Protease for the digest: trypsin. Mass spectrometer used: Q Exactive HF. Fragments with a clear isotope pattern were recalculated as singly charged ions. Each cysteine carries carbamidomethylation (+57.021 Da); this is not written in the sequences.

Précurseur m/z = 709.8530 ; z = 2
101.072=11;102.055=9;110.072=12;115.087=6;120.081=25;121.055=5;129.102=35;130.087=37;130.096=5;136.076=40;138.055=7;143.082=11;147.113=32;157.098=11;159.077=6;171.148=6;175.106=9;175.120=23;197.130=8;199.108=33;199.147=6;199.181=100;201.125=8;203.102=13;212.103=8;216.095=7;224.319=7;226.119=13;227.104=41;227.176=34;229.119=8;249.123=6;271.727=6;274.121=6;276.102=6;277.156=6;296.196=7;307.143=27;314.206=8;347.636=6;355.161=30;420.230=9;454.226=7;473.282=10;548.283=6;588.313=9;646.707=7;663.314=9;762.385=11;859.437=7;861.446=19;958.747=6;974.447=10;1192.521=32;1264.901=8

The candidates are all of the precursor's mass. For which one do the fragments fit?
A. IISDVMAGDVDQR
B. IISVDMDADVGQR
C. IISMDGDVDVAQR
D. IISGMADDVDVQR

The answer is C. Series b and y, matched ions: 4 for A, 4 for B, 8 for C and 4 for D.

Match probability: 90%
Peak assignments: a2 at 199.181, b2 at 227.176, y11 at 1192.521, y1 at 175.120, imm Q at 101.072, y9 at 974.447, y4 at 473.282, y5 at 588.313, b3 at 314.206, y8 at 859.437, b3-H2O at 296.196